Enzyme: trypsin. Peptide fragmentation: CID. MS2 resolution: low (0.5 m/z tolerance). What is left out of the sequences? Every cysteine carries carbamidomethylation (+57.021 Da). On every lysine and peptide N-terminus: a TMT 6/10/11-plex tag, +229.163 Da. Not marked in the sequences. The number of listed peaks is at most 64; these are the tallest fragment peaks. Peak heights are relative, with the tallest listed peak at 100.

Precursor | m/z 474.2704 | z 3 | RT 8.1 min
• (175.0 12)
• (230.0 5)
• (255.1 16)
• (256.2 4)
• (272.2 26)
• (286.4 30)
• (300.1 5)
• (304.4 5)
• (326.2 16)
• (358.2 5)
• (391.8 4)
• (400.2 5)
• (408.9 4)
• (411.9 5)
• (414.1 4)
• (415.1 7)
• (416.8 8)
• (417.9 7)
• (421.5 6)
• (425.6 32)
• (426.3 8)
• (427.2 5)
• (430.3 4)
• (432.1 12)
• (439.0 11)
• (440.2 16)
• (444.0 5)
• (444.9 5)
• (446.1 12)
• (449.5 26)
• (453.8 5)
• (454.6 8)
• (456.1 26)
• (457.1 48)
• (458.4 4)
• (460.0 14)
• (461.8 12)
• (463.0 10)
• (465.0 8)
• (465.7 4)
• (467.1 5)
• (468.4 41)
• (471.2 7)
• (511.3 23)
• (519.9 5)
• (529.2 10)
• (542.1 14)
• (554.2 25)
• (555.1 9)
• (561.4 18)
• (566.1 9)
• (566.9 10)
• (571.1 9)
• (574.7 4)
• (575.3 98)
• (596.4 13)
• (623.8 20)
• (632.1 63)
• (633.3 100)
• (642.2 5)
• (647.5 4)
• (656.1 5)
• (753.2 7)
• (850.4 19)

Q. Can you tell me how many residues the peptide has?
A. The peptide is 11 residues long.

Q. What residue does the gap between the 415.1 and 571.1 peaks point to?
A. Peak-to-peak difference 156.0; matches arginine (R), residue mass 156.1.

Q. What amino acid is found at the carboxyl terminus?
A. Arginine [R].

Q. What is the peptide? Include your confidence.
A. GQRPPNAAQPR (very high, 99%)

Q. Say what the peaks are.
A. 175.0 y1 | 255.1 y2-NH3 | 272.2 y2 | 286.4 b3++ | 400.2 y3 | 415.1 b2 | 425.6 y8++ | 440.2 b6++ | 468.4 parent-H2O+++ | 471.2 y4 | 511.3 b8++ | 542.1 y5 | 571.1 b3 | 575.3 b9++ | 623.8 b10++ | 850.4 y8